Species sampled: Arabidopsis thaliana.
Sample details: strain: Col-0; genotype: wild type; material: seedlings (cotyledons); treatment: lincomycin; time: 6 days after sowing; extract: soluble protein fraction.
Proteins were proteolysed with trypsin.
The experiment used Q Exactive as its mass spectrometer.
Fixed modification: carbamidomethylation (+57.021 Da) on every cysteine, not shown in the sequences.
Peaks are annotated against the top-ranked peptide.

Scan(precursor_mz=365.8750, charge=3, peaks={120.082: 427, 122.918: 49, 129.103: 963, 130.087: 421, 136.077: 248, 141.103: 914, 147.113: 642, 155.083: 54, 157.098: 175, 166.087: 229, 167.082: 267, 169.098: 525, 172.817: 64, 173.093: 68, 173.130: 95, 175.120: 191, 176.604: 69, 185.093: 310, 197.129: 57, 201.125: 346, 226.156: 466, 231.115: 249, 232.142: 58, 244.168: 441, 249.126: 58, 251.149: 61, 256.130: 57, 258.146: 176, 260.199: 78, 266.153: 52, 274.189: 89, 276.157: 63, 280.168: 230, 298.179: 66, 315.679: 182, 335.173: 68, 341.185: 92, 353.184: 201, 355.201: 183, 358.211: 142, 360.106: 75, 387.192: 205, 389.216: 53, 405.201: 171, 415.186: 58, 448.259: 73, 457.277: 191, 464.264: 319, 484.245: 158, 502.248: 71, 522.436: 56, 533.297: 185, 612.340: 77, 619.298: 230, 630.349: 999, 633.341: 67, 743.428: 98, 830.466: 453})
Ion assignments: 147.113 is y1 +K; 276.157 is y2 +E; 405.201 is y3 +E; 533.297 is y4 +K; 630.349 is y5 +P; 315.679 is y5 2+; 743.428 is y6 +L; 830.466 is y7 +S; 464.264 is y8 2+ +P; 169.098 is b2 +PA; 266.153 is b3 +P; 353.184 is b4 +S; 129.103 is y1-H2O; 130.087 is y1-NH3; 258.146 is y2-H2O; 387.192 is y3-H2O; 612.340 is y5-H2O; 335.173 is b4-H2O; 448.259 is b5-H2O; 141.103 is a2; 157.098 is int. PS-CO; 167.082 is int. PS-H2O; 173.130 is int. SL-CO; 185.093 is int. PS; 201.125 is int. SL; 226.156 is int. PK; 256.130 is int. APS; 280.168 is int. PSL-H2O; 298.179 is int. PSL; 355.201 is int. PKE; 484.245 is int. PKEE
Putative peptide: PAPSLPKEEK
Chance of being right: 99%
Molecular formula: C49H82N12O16; Precursor error: +5.5 ppm; Matched intensity: 72%; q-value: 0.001; Measured neutral mass: 1094.603 Da